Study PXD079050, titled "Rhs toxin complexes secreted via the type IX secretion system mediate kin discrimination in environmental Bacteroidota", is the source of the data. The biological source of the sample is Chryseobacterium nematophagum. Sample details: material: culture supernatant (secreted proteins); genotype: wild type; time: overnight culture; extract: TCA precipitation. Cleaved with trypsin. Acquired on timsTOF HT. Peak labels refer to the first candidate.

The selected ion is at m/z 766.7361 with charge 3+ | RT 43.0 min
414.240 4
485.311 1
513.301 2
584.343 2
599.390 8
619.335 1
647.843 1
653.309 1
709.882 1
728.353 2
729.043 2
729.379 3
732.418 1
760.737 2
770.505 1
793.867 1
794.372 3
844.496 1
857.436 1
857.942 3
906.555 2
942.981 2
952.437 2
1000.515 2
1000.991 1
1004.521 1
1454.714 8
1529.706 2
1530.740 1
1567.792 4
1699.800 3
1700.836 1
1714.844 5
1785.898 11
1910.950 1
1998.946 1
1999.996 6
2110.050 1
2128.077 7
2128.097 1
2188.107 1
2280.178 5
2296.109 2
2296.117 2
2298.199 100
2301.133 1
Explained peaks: 2298.199 [p], 1785.898 [y16], 599.390 [y5], 1454.714 [y13], 2128.077 [y19], 1999.996 [y18], 1714.844 [y15], 1567.792 [y14], 414.240 [b4], 857.942 [y15++], 1699.800 [b16], 729.379 [y20+++ 13C], 584.343 [b6], 729.043 [y20+++], 1000.515 [y18++], 760.737 [p-H2O+++], 1529.706 [b14], 513.301 [b5], 906.555 [y8], 942.981 [y17++], 2110.050 [y19-H2O], 647.843 [y12++], 485.311 [y4-NH3], 619.335 [y11++], 844.496 [b8], 1004.521 [b9], 793.867 [b15++]
Best match: LGKDVAFIC[+57.0215]GSDEHGIPITIR [confident]
Mods: carbamidomethylation on C9
Calculated monoisotopic mass: 2297.1838 Da
Precursor error: +1.2 ppm
Share of listed intensity explained: 85%
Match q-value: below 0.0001
Taxon: Chryseobacterium nematophagum